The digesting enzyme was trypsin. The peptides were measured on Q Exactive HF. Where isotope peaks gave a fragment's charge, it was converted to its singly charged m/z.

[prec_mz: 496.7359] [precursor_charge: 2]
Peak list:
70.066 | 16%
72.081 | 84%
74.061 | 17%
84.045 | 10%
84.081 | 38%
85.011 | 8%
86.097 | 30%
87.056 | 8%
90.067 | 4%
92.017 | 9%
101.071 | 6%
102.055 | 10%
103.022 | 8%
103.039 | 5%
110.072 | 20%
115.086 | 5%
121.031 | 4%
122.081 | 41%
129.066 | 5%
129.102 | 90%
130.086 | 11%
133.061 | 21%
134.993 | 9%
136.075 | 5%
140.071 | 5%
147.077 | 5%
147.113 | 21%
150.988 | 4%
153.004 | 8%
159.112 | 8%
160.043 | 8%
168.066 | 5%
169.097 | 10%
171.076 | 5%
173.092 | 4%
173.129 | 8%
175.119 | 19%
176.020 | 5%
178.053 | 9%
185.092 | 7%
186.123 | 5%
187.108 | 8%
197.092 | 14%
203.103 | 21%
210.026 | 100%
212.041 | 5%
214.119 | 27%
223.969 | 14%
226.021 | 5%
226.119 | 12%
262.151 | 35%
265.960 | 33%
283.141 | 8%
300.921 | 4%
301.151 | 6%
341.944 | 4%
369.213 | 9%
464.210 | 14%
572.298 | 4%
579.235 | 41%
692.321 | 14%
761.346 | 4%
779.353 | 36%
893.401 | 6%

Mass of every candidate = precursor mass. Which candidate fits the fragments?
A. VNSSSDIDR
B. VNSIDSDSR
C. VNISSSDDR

B, that is, VNSIDSDSR.

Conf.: 0.99
Peak labels: y1 at 175.119, y2 at 262.151, y4 at 464.210, y5 at 579.235, y6 at 692.321, y7 at 779.353, y8 at 893.401, b2 at 214.119, b3 at 301.151, y7-H2O at 761.346, b2-NH3 at 197.092, b3-H2O at 283.141, a2 at 186.123, V immonium at 72.081, L/I immonium at 86.097, N immonium at 87.056